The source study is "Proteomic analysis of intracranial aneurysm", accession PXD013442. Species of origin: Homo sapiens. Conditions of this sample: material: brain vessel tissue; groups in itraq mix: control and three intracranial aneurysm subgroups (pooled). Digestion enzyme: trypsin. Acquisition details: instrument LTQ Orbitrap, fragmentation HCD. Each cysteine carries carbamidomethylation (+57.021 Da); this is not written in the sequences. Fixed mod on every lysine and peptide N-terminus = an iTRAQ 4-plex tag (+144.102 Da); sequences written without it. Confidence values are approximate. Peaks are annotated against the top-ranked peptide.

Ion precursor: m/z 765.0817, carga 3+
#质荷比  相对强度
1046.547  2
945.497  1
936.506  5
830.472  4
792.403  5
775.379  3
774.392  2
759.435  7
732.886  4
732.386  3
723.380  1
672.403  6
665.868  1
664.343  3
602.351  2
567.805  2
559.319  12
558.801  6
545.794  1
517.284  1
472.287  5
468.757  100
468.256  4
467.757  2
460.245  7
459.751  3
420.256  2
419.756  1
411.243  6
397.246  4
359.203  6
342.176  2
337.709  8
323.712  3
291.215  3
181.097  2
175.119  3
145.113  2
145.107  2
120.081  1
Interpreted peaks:
  175.119 y1 +R
  359.203 y3 +PS
  472.287 y4 +L
  559.319 y5 +S
  672.403 y6 +L
  759.435 y7 +S
  830.472 y8 +A
  945.497 y9 +D
  1046.547 y10 +T
  337.709 b3++ +QKE
  411.243 b4++ +F
  936.506 b5 +D
  468.757 b5++
  517.284 b6++ +P
  567.805 b7++ +T
  732.386 b10++ +ITD
  342.176 y3-NH3
  459.751 b5-H2O++
  460.245 b5-NH3++
  558.801 b7-H2O++
  665.868 b9-H2O++
  723.380 b10-H2O++
  664.343 int KEFD
  120.081 immonium F
  732.886 b10++ isotope
Likeliest peptide: QKEFDPTITDASLSLPSR, 0.99
Formula: C95[13C]6H165N25[15N]2O33 | Theoretical neutral mass: 2292.2205 Da | Error: +1.2 ppm | Organism: Homo sapiens